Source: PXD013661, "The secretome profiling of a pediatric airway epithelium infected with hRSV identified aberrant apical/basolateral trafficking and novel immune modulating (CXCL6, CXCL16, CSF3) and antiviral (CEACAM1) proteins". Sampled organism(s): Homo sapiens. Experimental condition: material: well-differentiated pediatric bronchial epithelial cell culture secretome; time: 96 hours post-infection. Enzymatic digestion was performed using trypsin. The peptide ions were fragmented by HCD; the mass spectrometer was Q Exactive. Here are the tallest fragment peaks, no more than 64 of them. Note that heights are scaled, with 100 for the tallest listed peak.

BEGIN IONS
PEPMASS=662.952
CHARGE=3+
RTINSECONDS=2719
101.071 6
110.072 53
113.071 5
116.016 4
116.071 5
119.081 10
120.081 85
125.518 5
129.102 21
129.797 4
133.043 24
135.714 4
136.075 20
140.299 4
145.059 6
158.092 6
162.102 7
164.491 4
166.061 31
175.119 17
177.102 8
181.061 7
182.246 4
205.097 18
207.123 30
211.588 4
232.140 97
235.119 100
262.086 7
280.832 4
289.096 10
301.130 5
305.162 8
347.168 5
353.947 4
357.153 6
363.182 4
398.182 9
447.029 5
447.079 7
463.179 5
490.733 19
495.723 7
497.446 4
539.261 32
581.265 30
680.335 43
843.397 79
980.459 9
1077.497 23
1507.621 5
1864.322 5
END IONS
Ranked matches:
#1 FGTC(cam)QGSGDPHYVSFDGR (99%)
Modifications: carbamidomethylation on C4
Formula: C85H119N25O29S
Share of listed intensity explained: 77%
Protein: IgGFc-binding protein (FCGBP, Q9Y6R7)
Taxon: Homo sapiens
Precursor neutral mass: 1985.834 Da
Order not shown by the fragments: F1-G2, T3-D9, S14-F15
Marked peaks: 235.12 (int PH); 232.14 (y2+); 120.08 (imm(F)); 843.40 (y7+); 110.07 (imm(H)); 680.34 (y6+); 539.26 (y9++); 207.12 (int PH-CO); 581.27 (y5+); 133.04 (imm(C(cam))); 136.08 (imm(Y)); 490.73 (y8++); 205.10 (b2+); 175.12 (y1+); 289.10 (int C(cam)Q); 398.18 (int PHY); 980.46 (y8+); 177.10 (a2+); 262.09 (int TC(cam)); 158.09 (y1-NH3+); 101.07 (imm(Q)); 145.06 (int GS); 347.17 (y3+); 301.13 (int HY)